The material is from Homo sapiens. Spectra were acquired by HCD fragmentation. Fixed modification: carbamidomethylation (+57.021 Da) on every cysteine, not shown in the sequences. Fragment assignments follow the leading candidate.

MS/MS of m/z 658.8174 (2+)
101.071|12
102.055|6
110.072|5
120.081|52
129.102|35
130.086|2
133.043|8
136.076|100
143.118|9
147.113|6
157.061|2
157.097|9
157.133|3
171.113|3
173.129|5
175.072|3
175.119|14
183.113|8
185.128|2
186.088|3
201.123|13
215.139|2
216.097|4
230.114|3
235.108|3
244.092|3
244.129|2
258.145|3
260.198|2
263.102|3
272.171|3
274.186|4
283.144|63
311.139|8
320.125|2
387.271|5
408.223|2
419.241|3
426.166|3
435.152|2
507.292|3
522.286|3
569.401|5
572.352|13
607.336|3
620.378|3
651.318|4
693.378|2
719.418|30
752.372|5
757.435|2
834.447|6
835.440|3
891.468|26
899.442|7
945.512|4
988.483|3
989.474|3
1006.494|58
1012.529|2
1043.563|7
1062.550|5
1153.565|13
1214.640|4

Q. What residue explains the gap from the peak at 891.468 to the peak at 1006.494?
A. Observed difference: 115.026. Matching residue: aspartate (D). Residue mass: 115.027.

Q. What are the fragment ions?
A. 175.119 [y1 +R], 274.186 [y2 +V], 387.271 [y3 +I], 572.352 [y5 +GQ], 719.418 [y6 +F], 834.447 [y7 +D], 891.468 [y8 +G], 1006.494 [y9 +D], 1153.565 [y10 +F], 311.139 [b2 +YF], 426.166 [b3 +D], 988.483 [y9-H2O], 989.474 [y9-NH3], 283.144 [a2], 186.088 [internal-GQ], 235.108 [internal-FD-CO], 263.102 [internal-FD], 320.125 [internal-FDG], 435.152 [internal-FDGD], 101.071 [immonium Q], 120.081 [immonium F], 136.076 [immonium Y]

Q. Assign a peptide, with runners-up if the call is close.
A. {"YFDGDFGQIVR": "99%"}

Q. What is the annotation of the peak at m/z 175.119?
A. The m/z 175.119 peak is y1, meaning the last residue (R), charge 1+.

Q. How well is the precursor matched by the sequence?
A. Against the calculated m/z of 658.8171, the error is +0.4 ppm.